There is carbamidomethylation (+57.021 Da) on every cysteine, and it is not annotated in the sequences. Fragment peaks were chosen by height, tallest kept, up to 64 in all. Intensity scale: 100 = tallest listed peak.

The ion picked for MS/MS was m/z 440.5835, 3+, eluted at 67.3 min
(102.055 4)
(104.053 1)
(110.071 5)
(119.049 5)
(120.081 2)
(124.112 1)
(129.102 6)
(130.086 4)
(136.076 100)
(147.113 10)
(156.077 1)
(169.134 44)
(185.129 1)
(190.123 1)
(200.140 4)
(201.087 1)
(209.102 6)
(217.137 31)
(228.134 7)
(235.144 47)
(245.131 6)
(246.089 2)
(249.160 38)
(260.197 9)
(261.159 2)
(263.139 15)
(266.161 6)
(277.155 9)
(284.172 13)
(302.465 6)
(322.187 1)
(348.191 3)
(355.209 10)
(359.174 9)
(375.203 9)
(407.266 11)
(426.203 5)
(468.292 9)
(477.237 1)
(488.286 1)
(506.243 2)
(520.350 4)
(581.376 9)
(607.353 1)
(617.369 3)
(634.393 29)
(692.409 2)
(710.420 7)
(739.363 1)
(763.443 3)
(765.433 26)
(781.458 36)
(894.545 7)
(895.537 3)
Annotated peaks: 102.055 is immonium E; 110.071 is immonium H; 129.102 is y1-H2O; 130.086 is y1-NH3; 136.076 is immonium Y; 147.113 is y1; 185.129 is internal-IA; 201.087 is internal-AE; 209.102 is internal-AH; 235.144 is a2; 245.131 is b2-H2O; 249.160 is internal-YI-CO; 263.139 is b2; 266.161 is y2-H2O; 277.155 is internal-YI; 284.172 is y2; 322.187 is internal-LAH; 348.191 is internal-YIA; 355.209 is y3; 426.203 is b3; 468.292 is y4; 477.237 is internal-YIAE; 581.376 is y5; 692.409 is y6-H2O; 710.420 is y6; 739.363 is b6; 763.443 is y7-H2O; 781.458 is y7; 894.545 is y8
Hits:
1) YVYIAELLAHK (0.99)
Mods: none
Formula: C64H98N14O16
Monoisotopic mass: 1318.7285 Da
Bonds covered: 9 of 10
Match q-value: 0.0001
Protein match: Serum paraoxonase/arylesterase 1 (PON1, P27169)
Position in protein: 234-244
Observed mass: 1318.729 Da

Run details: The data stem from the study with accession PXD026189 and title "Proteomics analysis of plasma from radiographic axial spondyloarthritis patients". Sample source (organism): Homo sapiens. Sample details: material: depleted plasma; time: baseline; treatment: none (pre-treatment); clinical group: axial spondyloarthritis, non-responder. The digestion used trypsin. Source instrument: Q Exactive HF.